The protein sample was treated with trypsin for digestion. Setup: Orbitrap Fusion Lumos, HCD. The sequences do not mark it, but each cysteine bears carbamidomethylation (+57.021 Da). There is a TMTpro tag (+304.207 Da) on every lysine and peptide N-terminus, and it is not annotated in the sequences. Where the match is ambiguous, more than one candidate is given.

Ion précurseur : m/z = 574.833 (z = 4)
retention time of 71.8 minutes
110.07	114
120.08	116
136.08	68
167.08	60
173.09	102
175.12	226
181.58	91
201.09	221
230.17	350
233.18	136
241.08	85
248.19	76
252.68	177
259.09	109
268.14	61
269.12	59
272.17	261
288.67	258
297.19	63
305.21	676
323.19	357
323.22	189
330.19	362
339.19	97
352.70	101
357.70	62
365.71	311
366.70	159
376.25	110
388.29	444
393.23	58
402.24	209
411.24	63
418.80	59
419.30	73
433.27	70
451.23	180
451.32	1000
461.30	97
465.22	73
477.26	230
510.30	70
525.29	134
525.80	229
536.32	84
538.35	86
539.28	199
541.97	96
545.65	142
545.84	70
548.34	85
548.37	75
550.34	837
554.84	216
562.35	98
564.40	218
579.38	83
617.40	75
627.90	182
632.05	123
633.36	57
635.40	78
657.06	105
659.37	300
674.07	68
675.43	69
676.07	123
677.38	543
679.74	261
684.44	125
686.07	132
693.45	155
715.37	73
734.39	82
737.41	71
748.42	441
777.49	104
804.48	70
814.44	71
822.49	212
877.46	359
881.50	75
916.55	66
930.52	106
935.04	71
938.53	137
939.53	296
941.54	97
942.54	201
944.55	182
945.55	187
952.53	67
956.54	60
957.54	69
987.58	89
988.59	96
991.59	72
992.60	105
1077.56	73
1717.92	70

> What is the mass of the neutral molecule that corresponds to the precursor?
A neutral mass of 2295.303 Da follows from (m/z − 1.00728) × 4.

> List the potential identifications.
* RDS(+79.97)SVIKEEIK, 0.98

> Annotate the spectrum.
451.32 y1, 550.34 precursor-H3PO4++++, 305.21 intact tag, 323.19 b3-H3PO4++, 288.67 b2++, 564.40 y2, 822.49 y4, 945.55 b6-H3PO4 isotope, 944.55 b6-H3PO4, 627.90 y5++, 366.70 b4-H3PO4++, 693.45 y3, 684.44 y6++, 777.49 y8++, 465.22 b5++, 804.48 y4-H2O, 675.43 y3-H2O

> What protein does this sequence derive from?
Homeobox-containing protein 1 (HMBOX1, Q6NT76), residues 168 to 178.

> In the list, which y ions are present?
y1, y2, y3, y4, y5, y6 and y8.

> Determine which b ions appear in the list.
b2 and b5.